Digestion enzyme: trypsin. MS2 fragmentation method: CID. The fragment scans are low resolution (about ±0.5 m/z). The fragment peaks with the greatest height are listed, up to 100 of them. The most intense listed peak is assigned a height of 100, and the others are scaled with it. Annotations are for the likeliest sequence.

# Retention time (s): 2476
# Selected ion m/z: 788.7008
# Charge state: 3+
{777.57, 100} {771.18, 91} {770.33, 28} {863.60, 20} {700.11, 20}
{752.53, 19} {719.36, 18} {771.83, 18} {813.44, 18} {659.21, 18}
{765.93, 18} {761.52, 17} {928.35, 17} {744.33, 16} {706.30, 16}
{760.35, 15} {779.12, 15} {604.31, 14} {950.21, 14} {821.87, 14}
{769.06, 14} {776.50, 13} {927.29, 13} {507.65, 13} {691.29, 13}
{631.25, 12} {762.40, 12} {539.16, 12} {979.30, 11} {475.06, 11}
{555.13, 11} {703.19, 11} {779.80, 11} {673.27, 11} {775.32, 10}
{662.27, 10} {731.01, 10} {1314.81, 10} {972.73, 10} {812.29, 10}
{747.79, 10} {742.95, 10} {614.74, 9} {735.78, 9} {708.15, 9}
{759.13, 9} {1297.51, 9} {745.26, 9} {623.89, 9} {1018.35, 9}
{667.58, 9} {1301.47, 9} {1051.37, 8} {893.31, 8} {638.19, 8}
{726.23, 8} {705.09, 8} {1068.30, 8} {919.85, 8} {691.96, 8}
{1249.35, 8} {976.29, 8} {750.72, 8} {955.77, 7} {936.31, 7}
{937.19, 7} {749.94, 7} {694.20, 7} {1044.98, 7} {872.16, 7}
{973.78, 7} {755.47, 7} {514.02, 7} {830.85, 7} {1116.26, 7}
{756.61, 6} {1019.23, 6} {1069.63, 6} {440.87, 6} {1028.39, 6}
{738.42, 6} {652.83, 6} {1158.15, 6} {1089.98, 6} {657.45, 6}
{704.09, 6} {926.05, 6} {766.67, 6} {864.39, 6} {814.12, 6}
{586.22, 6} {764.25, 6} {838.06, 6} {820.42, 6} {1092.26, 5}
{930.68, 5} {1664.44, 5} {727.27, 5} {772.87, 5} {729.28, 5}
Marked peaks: 475.06 (y4), 555.13 (b6), 586.22 (y5-H2O), 604.31 (y5 or y12++), 657.45 (b14++), 705.09 (y6), 708.15 (b15++), 719.36 (y14++), 775.32 (y7-NH3), 777.57 (b17-H2O++), 812.29 (a9), 813.44 (y16++), 893.31 (y8), 927.29 (b10), 936.31 (b20-H2O++), 950.21 (y9), 979.30 (y19++), 1028.39 (b11), 1044.98 (b22++), 1051.37 (y10)
Interpretation: APPAAM(+15.99)PSTSTEGVTGTSTEAQEK 0.90
Share of listed intensity explained: 26%
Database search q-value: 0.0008